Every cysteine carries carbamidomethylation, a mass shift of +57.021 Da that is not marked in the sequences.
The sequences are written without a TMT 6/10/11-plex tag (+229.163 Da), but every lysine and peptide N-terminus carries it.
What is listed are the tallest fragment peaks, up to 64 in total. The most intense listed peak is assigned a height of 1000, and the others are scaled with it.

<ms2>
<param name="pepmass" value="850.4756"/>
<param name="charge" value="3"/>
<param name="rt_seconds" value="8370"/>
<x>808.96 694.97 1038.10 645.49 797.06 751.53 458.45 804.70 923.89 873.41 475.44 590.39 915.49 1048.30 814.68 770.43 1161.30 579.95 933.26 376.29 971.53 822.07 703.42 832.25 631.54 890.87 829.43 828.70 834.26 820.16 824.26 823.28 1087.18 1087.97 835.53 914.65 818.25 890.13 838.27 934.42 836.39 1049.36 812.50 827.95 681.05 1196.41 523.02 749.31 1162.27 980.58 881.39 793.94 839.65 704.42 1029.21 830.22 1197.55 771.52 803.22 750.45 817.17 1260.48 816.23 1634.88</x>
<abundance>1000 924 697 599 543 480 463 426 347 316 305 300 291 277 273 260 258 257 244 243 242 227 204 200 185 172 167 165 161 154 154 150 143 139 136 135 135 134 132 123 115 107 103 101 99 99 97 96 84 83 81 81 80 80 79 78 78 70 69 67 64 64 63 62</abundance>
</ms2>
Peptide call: NKVDENMVIDETLDVK (0.99)
PTMs: only the fixed ones | Elemental formula: C102[13C]12H192N23[15N]3O36S | Mass error: +0.9 ppm | Explained intensity: 57% | Protein: Amyloid beta precursor like protein 2 (APLP2, Q06481) | Protein positions: 647-662 | Protein's organism: Homo sapiens
Peaks accounted for:
808.96 b10^2+
694.97 b8^2+
1038.10 b14^2+
645.49 b7^2+
751.53 b9^2+
458.45 b4^2+
804.70 y5
923.89 b12^2+
873.41 b11^2+
475.44 y2
590.39 y3
1048.30 y7
579.95 b6^2+
376.29 y1
971.53 b13-H2O^2+
703.42 y4
818.25 y12^2+
1049.36 y7 isotope
523.02 b5^2+
980.58 b13^2+
704.42 y4 isotope
1029.21 b14-H2O^2+
1260.48 y9
1634.88 y12

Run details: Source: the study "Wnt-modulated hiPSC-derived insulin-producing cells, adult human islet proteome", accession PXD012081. The sample analysed here came from Homo sapiens. Sample details: run type: fraction series; material: hiPSC-derived pancreatic endocrine cells and adult pancreatic islets (mixed in TMT pool); extract: basic pH reversed-phase peptide fraction. Enzymatic digestion was performed using trypsin. Precursors were fragmented using CID; instrument: Orbitrap Fusion. Fragment m/z values are accurate only to about 0.5.